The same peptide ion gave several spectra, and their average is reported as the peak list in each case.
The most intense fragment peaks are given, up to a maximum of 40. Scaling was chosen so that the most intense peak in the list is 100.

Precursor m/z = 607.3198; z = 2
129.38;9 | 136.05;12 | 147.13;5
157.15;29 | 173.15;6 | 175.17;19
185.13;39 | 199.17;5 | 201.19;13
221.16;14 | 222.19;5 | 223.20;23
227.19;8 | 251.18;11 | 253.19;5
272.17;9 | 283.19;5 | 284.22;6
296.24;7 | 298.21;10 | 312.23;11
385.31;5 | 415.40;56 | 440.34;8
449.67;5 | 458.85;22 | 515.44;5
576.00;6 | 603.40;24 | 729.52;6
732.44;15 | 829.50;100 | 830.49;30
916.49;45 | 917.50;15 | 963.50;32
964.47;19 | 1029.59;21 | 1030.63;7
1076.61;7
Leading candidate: LALSPEYQHR (firm, 99%)
PTMs: none | Bonds covered: 8 of 9
Peak assignments:
- imm. Y, 136.05
- a(2) or y(1)-H2O, 157.15
- y(1), 175.17
- b(2), 185.13
- b(3), 298.21
- y(2), 312.23
- b(4), 385.31
- y(6)++, 415.40
- y(3), 440.34
- y(7)++, 458.85
- y(8)++, 515.44
- y(4), 603.40
- y(5), 732.44
- y(6), 829.50
- y(6) iso1, 830.49
- y(7), 916.49
- y(7) iso1, 917.50
- y(8), 1029.59
- y(8) iso1, 1030.63

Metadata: Origin (species): Zea mays. Note that fragmentation was by HCD. Fragment m/z values are accurate only to about 0.5.